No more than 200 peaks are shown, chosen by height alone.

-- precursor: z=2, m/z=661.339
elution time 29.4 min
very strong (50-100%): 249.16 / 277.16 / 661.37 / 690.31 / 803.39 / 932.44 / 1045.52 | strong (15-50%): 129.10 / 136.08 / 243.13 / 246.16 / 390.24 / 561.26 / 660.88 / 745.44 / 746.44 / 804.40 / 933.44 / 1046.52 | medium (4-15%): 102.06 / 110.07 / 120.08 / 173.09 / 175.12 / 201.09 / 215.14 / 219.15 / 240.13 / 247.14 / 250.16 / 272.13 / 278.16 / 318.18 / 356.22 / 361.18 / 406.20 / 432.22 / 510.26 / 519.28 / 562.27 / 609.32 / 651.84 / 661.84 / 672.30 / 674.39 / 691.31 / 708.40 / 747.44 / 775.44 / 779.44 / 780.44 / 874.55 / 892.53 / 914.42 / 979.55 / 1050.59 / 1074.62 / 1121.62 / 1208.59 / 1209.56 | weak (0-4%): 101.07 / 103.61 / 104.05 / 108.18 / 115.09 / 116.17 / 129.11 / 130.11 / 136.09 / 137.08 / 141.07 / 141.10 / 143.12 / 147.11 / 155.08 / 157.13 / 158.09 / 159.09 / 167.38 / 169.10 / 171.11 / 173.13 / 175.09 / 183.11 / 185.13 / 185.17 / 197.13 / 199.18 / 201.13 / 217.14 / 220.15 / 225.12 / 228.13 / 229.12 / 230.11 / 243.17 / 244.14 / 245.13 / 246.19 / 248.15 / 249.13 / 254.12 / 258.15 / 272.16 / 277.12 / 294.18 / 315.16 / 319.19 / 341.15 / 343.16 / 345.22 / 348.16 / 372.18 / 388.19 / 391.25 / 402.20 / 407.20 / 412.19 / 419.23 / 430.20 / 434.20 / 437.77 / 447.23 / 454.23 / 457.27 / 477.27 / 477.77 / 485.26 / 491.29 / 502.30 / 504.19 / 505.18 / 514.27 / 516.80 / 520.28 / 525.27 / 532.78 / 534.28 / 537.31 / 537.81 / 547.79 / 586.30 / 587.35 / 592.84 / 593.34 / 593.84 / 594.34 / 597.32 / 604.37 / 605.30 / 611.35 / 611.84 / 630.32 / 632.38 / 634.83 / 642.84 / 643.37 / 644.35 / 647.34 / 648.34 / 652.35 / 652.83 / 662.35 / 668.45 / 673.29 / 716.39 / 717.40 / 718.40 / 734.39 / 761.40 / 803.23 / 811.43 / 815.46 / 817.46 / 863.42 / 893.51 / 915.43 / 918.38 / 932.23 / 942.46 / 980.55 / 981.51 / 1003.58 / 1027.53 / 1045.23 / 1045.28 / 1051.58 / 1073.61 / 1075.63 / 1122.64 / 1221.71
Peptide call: LYLELEEADAR
How sure: very high
Not ruled out: nothing close
Modified residues: none
Calculated monoisotopic mass: 1320.6561 Da
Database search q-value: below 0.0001
Protein match: Methylenetetrahydrofolate reductase (metF, Q72DD2)
Location: 231-241
Taxon: Nitratidesulfovibrio vulgaris
Neutral mass: 1320.663 Da
Order not shown by the fragments: none
Interpreted peaks: immonium E 102.06, immonium R 129.11, immonium Y 136.08, immonium Y isotope 137.08, y(1)-NH3 158.09, y(1) 175.12, LE-CO internal 215.14, LE-H2O internal 225.12, LE internal 243.13, LE internal isotope 244.14, y(2) 246.16, a(2) 249.16, a(2) isotope 250.16, b(2) 277.16, b(2) isotope 278.16, LEL internal 356.22, y(3) 361.18, ELE internal 372.18, b(3) 390.24, b(3) isotope 391.25, y(7)++ 402.20, YLE internal 406.20, YLE internal isotope 407.20, y(4) 432.22, LELE internal 485.26, a(4) 491.29, b(4) 519.28, b(4) isotope 520.28, y(5) 561.26, y(5) isotope 562.27, y(6)-H2O 672.30, y(6) 690.31, y(6) isotope 691.31, y(7) 803.39, y(7) isotope 804.40, y(8)-H2O 914.42, y(8)-H2O isotope 915.43, y(8) 932.44, y(8) isotope 933.44, y(9) 1045.52, y(9) isotope 1046.52, y(10) 1208.59
Probable co-eluting peptide: AEAASIAVVTDFK [z=2] - y(1) 147.11, b(2) 201.09, b(3) 272.13, y(2) 294.18, b(4) 343.16, b(5) 430.20, y(4) 510.26, y(6) 708.40, y(7) 779.44, y(9) 979.55, y(10) 1050.59, y(11) 1121.62

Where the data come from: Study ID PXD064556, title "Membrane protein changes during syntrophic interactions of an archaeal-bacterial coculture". The study covers Nitratidesulfovibrio vulgaris str. Hildenborough and Methanococcus maripaludis S2. Conditions of this sample: material: whole cells; medium: CCMA medium, anaerobic, 37 °C; time: stationary phase. Enzyme: trypsin. Recorded with HCD fragmentation (instrument: Orbitrap Exploris 480).